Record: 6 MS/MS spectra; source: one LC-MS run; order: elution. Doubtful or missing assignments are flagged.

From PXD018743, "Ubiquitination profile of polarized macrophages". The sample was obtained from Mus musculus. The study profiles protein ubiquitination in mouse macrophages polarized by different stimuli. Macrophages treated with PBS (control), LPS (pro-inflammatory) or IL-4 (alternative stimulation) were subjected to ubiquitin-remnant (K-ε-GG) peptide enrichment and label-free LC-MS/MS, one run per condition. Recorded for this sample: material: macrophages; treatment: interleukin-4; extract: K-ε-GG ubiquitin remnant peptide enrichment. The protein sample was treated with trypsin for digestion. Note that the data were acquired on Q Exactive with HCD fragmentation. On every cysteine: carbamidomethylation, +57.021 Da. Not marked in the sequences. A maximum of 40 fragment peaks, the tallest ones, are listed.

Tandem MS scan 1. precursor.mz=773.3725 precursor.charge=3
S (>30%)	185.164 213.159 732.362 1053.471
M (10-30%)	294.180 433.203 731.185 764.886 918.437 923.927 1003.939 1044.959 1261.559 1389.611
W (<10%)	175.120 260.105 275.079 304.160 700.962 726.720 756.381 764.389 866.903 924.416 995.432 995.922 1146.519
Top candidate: VIVCNTK(gg)QDNNWGK(gg)EER (very weak, 30%)
Neutral mass: 2317.096 Da
Labelled peaks:
y1+: 175.120
a2+: 185.164
b2+: 213.159
internal-VC: 260.105
internal-CN: 275.079
y2+: 304.160
y3+: 433.203
y5+: 732.362
y12++: 866.903
y6+: 918.437
y13++: 923.927
y14-NH3++: 995.432
y14++: 1003.939
y15-NH3++: 1044.959
y15++: 1053.471
y8+: 1146.519
y9+: 1261.559
y10+: 1389.611

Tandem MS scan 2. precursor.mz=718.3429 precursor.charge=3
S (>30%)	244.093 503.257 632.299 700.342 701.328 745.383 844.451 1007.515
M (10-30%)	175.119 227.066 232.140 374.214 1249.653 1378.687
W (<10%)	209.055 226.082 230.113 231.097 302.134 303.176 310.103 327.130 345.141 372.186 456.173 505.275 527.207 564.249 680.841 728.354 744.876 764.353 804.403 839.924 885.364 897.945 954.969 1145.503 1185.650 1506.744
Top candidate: DQTEATQEK(gg)YVLEEAQR as its M+1 isotope (very strong, 99%)
Formula: C89H142N26O36
Neutral mass: 2152.007 Da (M+1 peak)
Labelled peaks:
y1+: 175.119
b2-H2O+: 226.082
b2-NH3+: 227.066
internal-QT: 230.113
internal-TE: 231.097
b2+: 244.093
internal-TEA: 302.134
y2+: 303.176
b3-H2O+: 327.130
b3+: 345.141
internal-EK(gg): 372.186
y3+: 374.214
b4-H2O+: 456.173
y4+: 503.257
internal-K(gg)YV: 505.275
b5-H2O+: 527.207
b9-H2O++: 564.249
y5+: 632.299
y10-H2O++: 680.841
y6-NH3+: 728.354
y11-H2O++: 744.876
y6+: 745.383
y12++: 804.403
y13++: 839.924
y7+: 844.451
b8-H2O+: 885.364
y15++: 954.969
y8+: 1007.515
b9+: 1145.503
y9+: 1249.653
y10+: 1378.687
y11+: 1506.744

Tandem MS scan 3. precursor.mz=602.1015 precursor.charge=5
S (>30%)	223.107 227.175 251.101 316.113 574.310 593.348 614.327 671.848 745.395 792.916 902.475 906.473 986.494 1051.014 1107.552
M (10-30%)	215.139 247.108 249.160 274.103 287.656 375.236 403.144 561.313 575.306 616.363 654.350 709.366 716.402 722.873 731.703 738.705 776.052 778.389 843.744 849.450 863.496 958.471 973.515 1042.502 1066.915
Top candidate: IIYSGEELECNLK(gg)DLRPATDYHVR as its M+1 isotope (very strong, 99%)
Formula: C130H205N37O43S
Neutral mass: 3005.471 Da (M+1 peak)
Labelled peaks:
internal-YS-CO: 223.107
b2+: 227.175
internal-YS: 251.101
internal-SGE: 274.103
y4++: 287.656
internal-GEE: 316.113
internal-SGEE: 403.144
y4+: 574.310
y10++: 614.327
y11++: 671.848
y17+++: 738.705
y12++: 792.916
y20+++: 843.744
y13++: 849.450
y14++: 906.473
y8+: 958.471
y15++: 986.494
y16-NH3++: 1042.502
y16++: 1051.014
y17++: 1107.552

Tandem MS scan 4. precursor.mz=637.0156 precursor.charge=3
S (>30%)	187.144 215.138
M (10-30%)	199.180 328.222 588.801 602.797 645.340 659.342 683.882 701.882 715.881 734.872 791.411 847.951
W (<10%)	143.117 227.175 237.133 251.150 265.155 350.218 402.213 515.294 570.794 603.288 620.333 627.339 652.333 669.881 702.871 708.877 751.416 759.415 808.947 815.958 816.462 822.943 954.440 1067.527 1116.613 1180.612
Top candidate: TLLISTLHRPM(ox)DLHVF (strong, 85%)
Formula: C87H141N23O23S
Neutral mass: 1908.025 Da
Labelled peaks:
a2+: 187.144
internal-LL-CO: 199.180
b2+: 215.138
internal-LL: 227.175
internal-HV: 237.133
internal-LH: 251.150
y2+: 265.155
b3+: 328.222
internal-LHV: 350.218
y3+: 402.213
y4+: 515.294
y12-CH4SO++: 702.871
y12++: 734.872
y13-CH4SO++: 759.415
y13++: 791.411
y14-CH4SO++: 815.958
y14-CH4SO++ isotope: 816.462
b14++: 822.943
y14++: 847.951

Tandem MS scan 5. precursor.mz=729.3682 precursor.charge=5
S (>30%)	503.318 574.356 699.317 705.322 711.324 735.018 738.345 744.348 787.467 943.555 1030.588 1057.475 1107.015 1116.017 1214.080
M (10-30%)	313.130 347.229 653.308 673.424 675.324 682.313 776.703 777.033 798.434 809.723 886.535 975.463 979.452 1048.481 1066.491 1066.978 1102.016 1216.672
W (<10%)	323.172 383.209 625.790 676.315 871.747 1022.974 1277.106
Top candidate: LGVHALSCHGW(diox)VLGEHGDSSVPVWSGVNVAGVSLK (very weak, 35%)
Neutral mass: 3641.805 Da
Labelled peaks:
y3+: 347.229
internal-PVW: 383.209
y5+: 503.318
y6+: 574.356
b11++: 625.790
b18+++: 653.308
y7+: 673.424
b12++: 675.324
b19+++: 682.313
b20+++: 711.324
b21+++: 744.348
b22+++: 776.703
b22+++ isotope: 777.033
y8+: 787.467
b23+++: 809.723
b24+++: 871.747
y9+: 886.535
y10+: 943.555
b18++: 979.452
b19++: 1022.974
y11+: 1030.588
b20-H2O++: 1057.475
b20++: 1066.491
b21-H2O++: 1107.015
b21++: 1116.017
b23++: 1214.080
y12+: 1216.672

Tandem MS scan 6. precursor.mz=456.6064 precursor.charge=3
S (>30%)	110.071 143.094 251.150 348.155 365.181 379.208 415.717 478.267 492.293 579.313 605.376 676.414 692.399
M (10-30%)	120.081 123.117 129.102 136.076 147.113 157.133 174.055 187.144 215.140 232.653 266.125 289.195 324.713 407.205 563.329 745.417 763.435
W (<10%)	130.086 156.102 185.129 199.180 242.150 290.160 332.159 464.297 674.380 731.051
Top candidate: LHQLLALTLW(diox)K (strong, 90%)
Formula: C65H106N16O16
Neutral mass: 1366.797 Da
Labelled peaks:
H immonium: 110.071
y1-H2O+: 129.102
y1-NH3+: 130.086
y1+: 147.113
internal-LA-CO: 157.133
internal-LA: 185.129
internal-LT-CO: 187.144
internal-LT: 215.140
internal-QL: 242.150
b2+: 251.150
internal-HQ: 266.125
y4++: 290.160
internal-LW(diox): 332.159
y2-NH3+: 348.155
y2+: 365.181
b3+: 379.208
a4+: 464.297
y3+: 478.267
b4+: 492.293
y4+: 579.313
b5+: 605.376
y5-H2O+: 674.380
b6+: 676.414
y5+: 692.399
y6-H2O+: 745.417
y6+: 763.435